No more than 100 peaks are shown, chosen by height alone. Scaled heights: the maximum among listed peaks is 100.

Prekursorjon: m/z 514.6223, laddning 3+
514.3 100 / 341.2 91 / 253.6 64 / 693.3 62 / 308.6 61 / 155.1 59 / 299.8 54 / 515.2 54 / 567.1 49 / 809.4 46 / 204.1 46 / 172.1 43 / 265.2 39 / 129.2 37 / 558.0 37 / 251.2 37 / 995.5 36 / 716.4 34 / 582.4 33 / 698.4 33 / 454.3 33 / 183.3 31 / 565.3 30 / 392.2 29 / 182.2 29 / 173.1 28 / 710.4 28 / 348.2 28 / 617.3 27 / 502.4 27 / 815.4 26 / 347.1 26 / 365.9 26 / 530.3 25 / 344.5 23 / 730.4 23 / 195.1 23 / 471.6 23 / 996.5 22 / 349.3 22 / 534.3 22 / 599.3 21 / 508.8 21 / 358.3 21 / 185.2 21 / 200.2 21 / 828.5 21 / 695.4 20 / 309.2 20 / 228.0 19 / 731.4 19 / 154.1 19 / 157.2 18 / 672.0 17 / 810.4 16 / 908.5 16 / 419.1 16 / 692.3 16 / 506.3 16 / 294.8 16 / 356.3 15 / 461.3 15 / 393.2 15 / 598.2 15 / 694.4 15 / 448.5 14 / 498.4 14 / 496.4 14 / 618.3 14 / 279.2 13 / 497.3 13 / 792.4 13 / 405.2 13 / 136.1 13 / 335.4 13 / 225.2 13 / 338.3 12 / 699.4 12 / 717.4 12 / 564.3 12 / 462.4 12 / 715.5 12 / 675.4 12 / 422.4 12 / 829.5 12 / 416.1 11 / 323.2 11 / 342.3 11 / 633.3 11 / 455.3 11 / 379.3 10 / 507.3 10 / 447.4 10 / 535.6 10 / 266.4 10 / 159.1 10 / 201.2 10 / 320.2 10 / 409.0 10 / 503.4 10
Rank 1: QAPLHSVVQQLHGK 0.99
Molecular formula: C68H112N22O19
Calculated monoisotopic mass: 1540.8474 Da
Cleavages seen: 11 of 13
Protein: Ribosomal protein S6 kinase alpha-1 (RPS6KA1, Q15418)
Position in protein: 397-410
Protein's organism: Homo sapiens
Interpreted peaks: 129.2 = y1-H2O+ | 172.1 = a2+ | 200.2 = b2+ | 204.1 = y2+ | 279.2 = b3-H2O+ | 323.2 = y3-H2O+ | 341.2 = y3+ | 392.2 = b4-H2O+ | 405.2 = y7++ | 454.3 = y4+ | 455.3 = y4+ isotope | 498.4 = y9++ | 530.3 = b5-NH3+ | 567.1 = y10++ | 582.4 = y5+ | 617.3 = b6-NH3+ | 618.3 = b6-NH3+ isotope | 672.0 = y12++ | 698.4 = b13++ | 710.4 = y6+ | 809.4 = y7+ | 810.4 = y7+ isotope | 908.5 = y8+ | 995.5 = y9+ | 996.5 = y9+ isotope

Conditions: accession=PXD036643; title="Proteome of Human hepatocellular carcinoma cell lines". The sample was sourced from Homo sapiens. Proteomic profiling of nine commonly used hepatocellular carcinoma cell lines, with each cell line's digest fractionated by high-pH reversed-phase chromatography into six fractions and analysed by data-dependent LC-MS/MS. The aim is a proteome overview of the cell lines and a spectral library for DIA quantification. The runs here are the six fractions of one replicate of the HCCLM3 cell line. The sample: run type: fraction series; strain: HCCLM3; material: cultured cells; health: hepatocellular carcinoma; medium: DMEM with 10% fetal bovine serum; extract: whole-cell lysate tryptic peptides, high-pH reversed-phase fractionated; fraction: 6. Protease used: trypsin. Mass spectrometer: Q Exactive HF. Fragmentation method: HCD. Fragments were measured at unit resolution, so match them within 0.5 m/z.